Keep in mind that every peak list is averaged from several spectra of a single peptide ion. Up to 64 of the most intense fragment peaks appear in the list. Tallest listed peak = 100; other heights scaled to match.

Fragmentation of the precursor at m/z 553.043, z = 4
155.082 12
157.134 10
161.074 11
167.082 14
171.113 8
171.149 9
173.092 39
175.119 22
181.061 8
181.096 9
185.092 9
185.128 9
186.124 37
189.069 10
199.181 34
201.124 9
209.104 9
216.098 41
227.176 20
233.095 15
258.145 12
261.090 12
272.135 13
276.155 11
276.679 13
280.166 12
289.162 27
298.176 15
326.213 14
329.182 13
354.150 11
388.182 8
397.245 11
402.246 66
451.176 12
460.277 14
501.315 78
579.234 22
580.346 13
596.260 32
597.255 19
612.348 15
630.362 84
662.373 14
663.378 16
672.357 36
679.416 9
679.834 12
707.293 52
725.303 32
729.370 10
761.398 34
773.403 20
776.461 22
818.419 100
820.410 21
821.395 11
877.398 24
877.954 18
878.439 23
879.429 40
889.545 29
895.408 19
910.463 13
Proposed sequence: TAPGKPTVVVDYAHTPDALEK (90%)
Elemental formula: C99H157N25O32
Bonds covered: 9 of 20
Protein: UDP-N-acetylmuramoyl-L-alanyl-D-glutamate--2,6-diaminopimelate ligase (murE, P22188)
Position in protein: 347-367
Taxon: Escherichia coli
Peak assignments: 155.082: b(2)-H2O, 173.092: b(2), 258.145: y(2)-H2O, 276.155: y(2), 460.277: y(4), 672.357: y(6), 679.834: y(12)²⁺, 729.370: y(13)²⁺, 773.403: y(7), 877.954: y(16)²⁺, 910.463: y(8)

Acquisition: Sample: Escherichia coli. Spectra were acquired by HCD fragmentation.